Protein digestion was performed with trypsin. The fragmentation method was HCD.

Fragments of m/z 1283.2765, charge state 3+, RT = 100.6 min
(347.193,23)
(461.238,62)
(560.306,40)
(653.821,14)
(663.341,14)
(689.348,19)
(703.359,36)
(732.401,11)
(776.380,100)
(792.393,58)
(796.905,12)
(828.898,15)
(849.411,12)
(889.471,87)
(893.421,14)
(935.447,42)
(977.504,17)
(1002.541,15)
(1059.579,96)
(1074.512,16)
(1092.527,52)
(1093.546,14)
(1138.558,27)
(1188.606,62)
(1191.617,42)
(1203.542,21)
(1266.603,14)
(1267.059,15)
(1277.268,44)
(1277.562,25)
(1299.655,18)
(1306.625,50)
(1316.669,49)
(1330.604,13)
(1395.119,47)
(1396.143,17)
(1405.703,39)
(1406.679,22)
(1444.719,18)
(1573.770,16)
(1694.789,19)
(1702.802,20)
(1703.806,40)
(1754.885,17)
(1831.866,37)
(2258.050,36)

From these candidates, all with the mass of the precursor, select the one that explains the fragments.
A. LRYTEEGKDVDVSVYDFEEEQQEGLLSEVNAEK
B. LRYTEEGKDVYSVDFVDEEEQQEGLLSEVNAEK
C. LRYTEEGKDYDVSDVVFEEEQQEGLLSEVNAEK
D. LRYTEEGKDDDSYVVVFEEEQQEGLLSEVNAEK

A.

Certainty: 0.99
Labelled peaks:
y(3) 347.193
y(4) 461.238
y(5) 560.306
b(11)++ 653.821
b(5) 663.341
y(6) 689.348
b(12)++ 703.359
y(7) 776.380
b(6) 792.393
b(7) 849.411
y(8) 889.471
b(16)++ 935.447
b(8) 977.504
y(9) 1002.541
y(10) 1059.579
b(9)-H2O 1074.512
b(9) 1092.527
y(11) 1188.606
b(10) 1191.617
precursor-H2O+++ 1277.268
y(12)-NH3 1299.655
b(11) 1306.625
y(12) 1316.669
b(22)++ 1330.604
b(23)++ 1395.119
b(12) 1405.703
y(13) 1444.719
y(14) 1573.770
y(15) 1702.802
y(15) M+1 1703.806
b(15) 1754.885
y(16) 1831.866
b(19)-NH3 2258.050